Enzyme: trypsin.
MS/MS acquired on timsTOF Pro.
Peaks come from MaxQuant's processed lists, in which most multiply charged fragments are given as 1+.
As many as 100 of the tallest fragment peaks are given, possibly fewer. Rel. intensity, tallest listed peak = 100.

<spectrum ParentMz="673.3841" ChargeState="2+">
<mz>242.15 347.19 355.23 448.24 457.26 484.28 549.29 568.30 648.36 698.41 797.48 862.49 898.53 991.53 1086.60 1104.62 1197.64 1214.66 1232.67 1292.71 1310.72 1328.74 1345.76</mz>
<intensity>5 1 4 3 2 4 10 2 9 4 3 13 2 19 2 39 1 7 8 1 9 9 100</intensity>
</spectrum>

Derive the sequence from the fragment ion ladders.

The precursor has m/z 673.3841 and charge 2+, which gives a neutral mass of 1344.754 Da.

Starting from water plus a proton (19.018), the y series reads from the C-terminus:
y ion 347.19: +328.17 = unidentified residues
y ion 448.24: +101.05 = T
y ion 549.29: +101.05 = T
y ion 648.36: +99.07 = V
y ion 862.49: +214.13 = a gap that may be L/I + T (this step gives no order)
y ion 991.53: +129.04 = E
y ion 1104.62: +113.09 = L/I
y ion 1232.67: +128.05 = Q
Interval from the last y ion to the full peptide (MH+): 113.09 = L/I

b series | from N-terminus | start H+ (1.007):
b2 242.15: +241.14 = a gap that may be L/I + Q (this step gives no order)
b3 355.23: +113.08 = L/I
b4 484.28: +129.05 = E
b ion 698.41: +214.13 = a gap that may be L/I + T (this step gives no order)
b ion 797.48: +99.07 = V
b ion 898.53: +101.05 = T

Result: LQLE(214.13 Da)VTT(328.17 Da), incomplete where a mass is shown. Each L may be isoleucine.

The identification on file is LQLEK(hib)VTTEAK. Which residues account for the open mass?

214.13 Da is K(hib), whose residues add up to 214.132.
328.17 Da is EAK, whose residues add up to 328.175.
Calculated mass 1344.750 Da; observed 1344.754 Da.

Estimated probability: 90%
Fragment matches: p 1345.76, y9 1104.62, y8 991.53, y7 862.49, y5 549.29, y6 648.36, y10 1232.67, y10-H2O 1214.66, b2 242.15, b5 698.41, b3 355.23, b4 484.28, b6 797.48, y4 448.24, y9-H2O 1086.60, internal LEK(hib) 457.26, b7 898.53, y3 347.19